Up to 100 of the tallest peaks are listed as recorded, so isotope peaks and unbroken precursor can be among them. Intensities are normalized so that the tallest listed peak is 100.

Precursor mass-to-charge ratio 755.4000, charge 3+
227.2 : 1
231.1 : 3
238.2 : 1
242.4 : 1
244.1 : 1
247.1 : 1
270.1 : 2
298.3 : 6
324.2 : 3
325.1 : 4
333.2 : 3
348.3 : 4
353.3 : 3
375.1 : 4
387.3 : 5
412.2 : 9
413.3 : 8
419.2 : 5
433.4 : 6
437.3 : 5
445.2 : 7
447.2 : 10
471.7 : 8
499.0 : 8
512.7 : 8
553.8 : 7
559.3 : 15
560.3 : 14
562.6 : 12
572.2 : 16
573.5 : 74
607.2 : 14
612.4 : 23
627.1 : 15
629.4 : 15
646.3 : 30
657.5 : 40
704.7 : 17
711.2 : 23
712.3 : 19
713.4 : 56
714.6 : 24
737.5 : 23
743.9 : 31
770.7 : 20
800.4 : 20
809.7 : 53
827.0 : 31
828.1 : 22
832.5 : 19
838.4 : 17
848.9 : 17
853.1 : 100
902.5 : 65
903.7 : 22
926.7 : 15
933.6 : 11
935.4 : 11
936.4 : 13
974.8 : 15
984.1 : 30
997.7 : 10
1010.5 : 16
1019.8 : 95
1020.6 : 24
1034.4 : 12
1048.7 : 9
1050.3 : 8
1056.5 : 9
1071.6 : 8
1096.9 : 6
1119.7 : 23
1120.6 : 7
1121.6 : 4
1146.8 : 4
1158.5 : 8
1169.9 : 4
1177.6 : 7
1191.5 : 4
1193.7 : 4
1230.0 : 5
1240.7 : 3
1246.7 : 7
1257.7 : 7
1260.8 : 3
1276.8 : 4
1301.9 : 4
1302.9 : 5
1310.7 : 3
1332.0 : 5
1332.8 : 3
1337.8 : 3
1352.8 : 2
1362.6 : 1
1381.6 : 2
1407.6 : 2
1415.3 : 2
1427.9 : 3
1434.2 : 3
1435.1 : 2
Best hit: IIAYVSGK(+8.01)PPPTVTWSMNER(+10.01) (near certain, 98%)
Chemical formula: C90[13C]12H160N20[15N]6O29S; Calculated mass: 2263.1790 Da; Error: -0.4 ppm; Explained intensity: 33%; Backbone bonds with an ion: 9 of 19; Protein match: Titin (Ttn, A2ASS6); Protein positions: 18333-18352; Species: Mus musculus; Precursor neutral mass: 2263.178 Da
Assignments: b2+ (227.2); b3+ (298.3); y4+ (559.3); y5+ (646.3); b13-H2O++ (657.5); y14++ (809.7); y6+ (832.5); y15++ (853.1); y16++ (902.5); y7+ (933.6); y17++ (984.1); y18++ (1019.8)

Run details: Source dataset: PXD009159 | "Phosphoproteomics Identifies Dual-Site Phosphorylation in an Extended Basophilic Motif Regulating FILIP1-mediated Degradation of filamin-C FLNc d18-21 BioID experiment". The sample analysed here came from Mus musculus. Recorded for this sample: strain: C2; material: myotubes; treatment: electrical pulse stimulation 4 h; time: differentiation day 4; extract: streptavidin pull-down of biotinylated proteins; mixed conditions: BirA* control, BirA*-FLNc d18-21 with biotin, BirA*-FLNc d18-21 without biotin. Enzyme used for proteolysis: trypsin. Acquisition instrument: LTQ Orbitrap Elite. Low-resolution MS/MS; allow 0.5 m/z on fragment masses.